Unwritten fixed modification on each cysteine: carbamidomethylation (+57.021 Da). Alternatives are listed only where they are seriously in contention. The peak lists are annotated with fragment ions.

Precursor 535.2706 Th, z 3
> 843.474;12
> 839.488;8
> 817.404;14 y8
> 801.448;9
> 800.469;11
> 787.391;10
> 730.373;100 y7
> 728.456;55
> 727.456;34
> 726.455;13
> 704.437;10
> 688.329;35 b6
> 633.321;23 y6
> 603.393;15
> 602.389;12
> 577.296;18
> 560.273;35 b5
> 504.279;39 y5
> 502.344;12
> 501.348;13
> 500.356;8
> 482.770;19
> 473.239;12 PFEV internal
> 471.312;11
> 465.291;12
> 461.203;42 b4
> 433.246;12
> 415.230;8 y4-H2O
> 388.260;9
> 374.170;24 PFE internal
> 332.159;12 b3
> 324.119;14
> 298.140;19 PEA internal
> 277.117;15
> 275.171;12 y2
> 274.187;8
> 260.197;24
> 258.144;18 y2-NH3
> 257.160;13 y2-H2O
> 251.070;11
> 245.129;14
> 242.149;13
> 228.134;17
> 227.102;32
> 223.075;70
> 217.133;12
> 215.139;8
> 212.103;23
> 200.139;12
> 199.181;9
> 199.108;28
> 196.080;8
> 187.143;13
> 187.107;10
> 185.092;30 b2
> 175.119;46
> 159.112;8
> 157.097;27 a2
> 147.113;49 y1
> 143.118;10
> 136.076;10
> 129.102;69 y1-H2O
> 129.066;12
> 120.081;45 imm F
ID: SPFEVQVSPEAGTQK
Posterior probability: 0.99
Mods: none
Elemental formula: C70H110N18O25
Calculated mass: 1602.7890 Da
Error: +0.6 ppm
Share of listed intensity explained: 46%
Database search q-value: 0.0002
From protein: Filamin C (FLNC, A0A8C0SKS1)
Measured neutral mass: 1602.790 Da
Residues the ladder does not order: S1-P2, A11-T13

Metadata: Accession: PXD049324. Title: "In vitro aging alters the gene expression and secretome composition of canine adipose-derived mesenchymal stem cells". The material is from Canis lupus familiaris. 48 h serum-free DMEM conditioned medium; TCA/deoxycholate precipitation, DTT/IAA, trypsin digestion; EASY-nLC 1200 C18 2 h gradient; Q Exactive Plus DDA top-12. Conditions of this sample: strain: adipose-derived mesenchymal stem cells; material: secretome (conditioned culture medium); health: healthy donor; medium: serum-free DMEM low glucose, 48 h; extract: TCA/deoxycholate protein precipitation, trypsin digest. Peptides were produced with trypsin as the protease. Mass spectrometer used: Q Exactive Plus.